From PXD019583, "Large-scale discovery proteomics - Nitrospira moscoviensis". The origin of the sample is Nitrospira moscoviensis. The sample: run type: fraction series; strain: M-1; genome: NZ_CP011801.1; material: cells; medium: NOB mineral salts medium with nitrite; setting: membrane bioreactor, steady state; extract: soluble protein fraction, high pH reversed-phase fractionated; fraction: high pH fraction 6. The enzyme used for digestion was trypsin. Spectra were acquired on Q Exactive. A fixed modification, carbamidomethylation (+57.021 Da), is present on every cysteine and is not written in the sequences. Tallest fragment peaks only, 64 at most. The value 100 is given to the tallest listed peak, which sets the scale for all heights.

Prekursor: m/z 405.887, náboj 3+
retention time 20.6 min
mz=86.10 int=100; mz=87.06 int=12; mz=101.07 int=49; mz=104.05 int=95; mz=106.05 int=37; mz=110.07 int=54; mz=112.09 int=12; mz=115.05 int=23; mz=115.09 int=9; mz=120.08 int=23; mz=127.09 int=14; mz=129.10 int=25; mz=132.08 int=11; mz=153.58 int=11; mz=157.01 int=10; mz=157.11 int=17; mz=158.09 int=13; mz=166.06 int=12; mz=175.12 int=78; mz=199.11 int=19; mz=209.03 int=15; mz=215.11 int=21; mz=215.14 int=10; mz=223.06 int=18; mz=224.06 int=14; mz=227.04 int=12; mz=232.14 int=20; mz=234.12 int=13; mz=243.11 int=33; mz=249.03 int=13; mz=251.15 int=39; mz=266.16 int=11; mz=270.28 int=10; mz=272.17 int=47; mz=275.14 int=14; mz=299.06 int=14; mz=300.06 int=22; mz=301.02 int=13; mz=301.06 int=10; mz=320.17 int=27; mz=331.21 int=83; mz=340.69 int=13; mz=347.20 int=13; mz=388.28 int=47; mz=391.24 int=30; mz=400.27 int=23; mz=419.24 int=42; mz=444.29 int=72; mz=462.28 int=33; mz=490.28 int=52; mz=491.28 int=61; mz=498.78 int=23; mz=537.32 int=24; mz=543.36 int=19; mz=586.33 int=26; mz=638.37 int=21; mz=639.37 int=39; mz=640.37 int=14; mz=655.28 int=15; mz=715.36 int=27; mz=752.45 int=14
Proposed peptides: {"LHSTSM(ox)VLVGR": "99%"}
Elemental formula: C51H90N16O16S
Calculated mass: 1214.6441 Da
Residues the ladder does not order: L1-H2, S3-M6
Peak labels:
mz=86.10 int=100 = immonium L/I; mz=87.06 int=12 = none; mz=101.07 int=49 = none; mz=104.05 int=95 = immonium M; mz=106.05 int=37 = none; mz=110.07 int=54 = immonium H; mz=112.09 int=12 = immonium R-NH3; mz=115.05 int=23 = none; mz=115.09 int=9 = none; mz=120.08 int=23 = none; mz=127.09 int=14 = none; mz=129.10 int=25 = none; mz=132.08 int=11 = none; mz=153.58 int=11 = none; mz=157.01 int=10 = none; mz=157.11 int=17 = y1-H2O; mz=158.09 int=13 = y1-NH3; mz=166.06 int=12 = none; mz=175.12 int=78 = y1; mz=199.11 int=19 = none; mz=209.03 int=15 = none; mz=215.11 int=21 = y2-NH3; mz=215.14 int=10 = none; mz=223.06 int=18 = none; mz=224.06 int=14 = none; mz=227.04 int=12 = none; mz=232.14 int=20 = y2; mz=234.12 int=13 = none; mz=243.11 int=33 = none; mz=249.03 int=13 = none; mz=251.15 int=39 = b2; mz=266.16 int=11 = none; mz=270.28 int=10 = none; mz=272.17 int=47 = none; mz=275.14 int=14 = none; mz=299.06 int=14 = none; mz=300.06 int=22 = none; mz=301.02 int=13 = none; mz=301.06 int=10 = none; mz=320.17 int=27 = b3-H2O; mz=331.21 int=83 = y3; mz=340.69 int=13 = none; mz=347.20 int=13 = none; mz=388.28 int=47 = none; mz=391.24 int=30 = none; mz=400.27 int=23 = none; mz=419.24 int=42 = none; mz=444.29 int=72 = y4; mz=462.28 int=33 = none; mz=490.28 int=52 = none; mz=491.28 int=61 = none; mz=498.78 int=23 = none; mz=537.32 int=24 = none; mz=543.36 int=19 = y5; mz=586.33 int=26 = none; mz=638.37 int=21 = none; mz=639.37 int=39 = none; mz=640.37 int=14 = none; mz=655.28 int=15 = b6-H2O; mz=715.36 int=27 = none; mz=752.45 int=14 = none